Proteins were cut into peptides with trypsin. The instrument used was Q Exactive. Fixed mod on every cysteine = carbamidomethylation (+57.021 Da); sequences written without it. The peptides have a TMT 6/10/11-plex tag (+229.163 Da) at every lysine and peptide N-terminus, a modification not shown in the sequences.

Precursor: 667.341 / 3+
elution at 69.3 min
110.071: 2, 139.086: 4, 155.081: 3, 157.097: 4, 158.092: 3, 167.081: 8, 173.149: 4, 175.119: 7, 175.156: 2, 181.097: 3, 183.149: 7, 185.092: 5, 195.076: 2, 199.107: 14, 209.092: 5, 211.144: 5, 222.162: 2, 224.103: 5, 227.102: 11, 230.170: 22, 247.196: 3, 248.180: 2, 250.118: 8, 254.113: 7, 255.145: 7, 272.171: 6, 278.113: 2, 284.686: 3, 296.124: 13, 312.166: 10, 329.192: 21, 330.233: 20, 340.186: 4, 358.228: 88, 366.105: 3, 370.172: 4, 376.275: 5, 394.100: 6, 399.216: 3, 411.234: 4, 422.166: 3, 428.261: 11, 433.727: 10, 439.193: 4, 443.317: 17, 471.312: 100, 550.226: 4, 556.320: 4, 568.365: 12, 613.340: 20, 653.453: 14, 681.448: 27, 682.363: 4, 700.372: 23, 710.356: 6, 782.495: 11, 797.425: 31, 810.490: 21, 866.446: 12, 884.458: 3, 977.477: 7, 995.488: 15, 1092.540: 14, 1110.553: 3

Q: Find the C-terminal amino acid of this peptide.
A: R = arginine.

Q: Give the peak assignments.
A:
175.119,y1
272.171,y2
329.192,y3
428.261,y4
556.320,y5
613.340,y6
700.372,y7
797.425,y8
399.216,y8²⁺
358.228,b1
471.312,b2
568.365,b3
681.448,b4
810.490,b5
158.092,y1-NH3
255.145,y2-NH3
312.166,y3-NH3
411.234,y4-NH3
682.363,y7-H2O
866.446,y9-H3PO4
433.727,y9-H3PO4²⁺
995.488,y10-H3PO4
1092.540,y11-H3PO4
330.233,a1
443.317,a2
653.453,a4
782.495,a5
155.081,internal GP
157.097,internal VG
167.081,internal PS-H2O
183.149,internal LP-CO
185.092,internal PS
199.107,internal EP-CO
209.092,internal EP-H2O
211.144,internal LP
227.102,internal EP
340.186,internal PLE
370.172,internal PSGQ
394.100,internal PES(+79.97)
230.170,cleaved tag

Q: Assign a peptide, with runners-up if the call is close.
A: QLPLEPES(+79.97)PSGQVGPR (prob. 99%)